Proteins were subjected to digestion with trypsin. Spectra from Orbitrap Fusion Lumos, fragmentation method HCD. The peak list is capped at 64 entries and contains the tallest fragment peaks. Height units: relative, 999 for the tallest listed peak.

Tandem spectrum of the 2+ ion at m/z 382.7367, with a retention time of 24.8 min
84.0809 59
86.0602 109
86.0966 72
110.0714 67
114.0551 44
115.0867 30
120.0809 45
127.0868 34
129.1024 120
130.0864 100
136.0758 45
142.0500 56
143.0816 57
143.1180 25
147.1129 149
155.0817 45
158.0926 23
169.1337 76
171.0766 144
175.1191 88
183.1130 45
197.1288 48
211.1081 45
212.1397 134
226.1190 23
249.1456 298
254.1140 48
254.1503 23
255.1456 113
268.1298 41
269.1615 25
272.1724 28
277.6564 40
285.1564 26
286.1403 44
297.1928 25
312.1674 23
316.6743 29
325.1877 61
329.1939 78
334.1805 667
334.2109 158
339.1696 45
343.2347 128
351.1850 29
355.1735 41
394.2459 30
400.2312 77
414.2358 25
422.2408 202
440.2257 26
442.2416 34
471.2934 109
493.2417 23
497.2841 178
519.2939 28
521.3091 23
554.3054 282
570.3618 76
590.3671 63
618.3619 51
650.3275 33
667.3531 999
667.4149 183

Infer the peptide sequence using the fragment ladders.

Charge 2+ and m/z 382.7367 put the neutral mass of the precursor at 763.459 Da.

The y series is read from the C-terminus and starts from water plus a proton (19.018):
y1 147.1129: +128.0951 = K
y3 343.2347: +196.1218 = a gap (could be P + V, in either order)
y ion 471.2934: +128.0587 = a gap (could be Q, or A + G, in either order)
y ion 570.3618: +99.0684 = V
y ion 667.4149: +97.0531 = P
Gap between the last y ion and the whole peptide (MH+): 97.05 = P

b series, read from the N-terminus, starting from a proton (1.007):
b ion 422.2408: +421.2335 = an unread stretch
b ion 519.2939: +97.0531 = P
b ion 618.3619: +99.0680 = V
Taking water and the last b ion from MH+ leaves 128.09 = K

Reading, N- to C-terminus: PPV[gap 128.0587]PVK (unresolved stretches are given as masses).

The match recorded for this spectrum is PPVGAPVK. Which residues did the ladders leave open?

128.0587 = GA (calculated 128.059)
Its calculated mass is 763.459 Da, and the precursor gives 763.459.

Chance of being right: 99%
Annotated peaks: 147.1129 [y1] | 343.2347 [y3] | 471.2934 [y5] | 570.3618 [y6] | 667.4149 [y7] | 334.2109 [y7²⁺] | 422.2408 [b5] | 519.2939 [b6] | 618.3619 [b7] | 129.1024 [y1-H2O] | 130.0864 [y1-NH3] | 394.2459 [a5] | 590.3671 [a7] | 84.0809 [immonium K-NH3]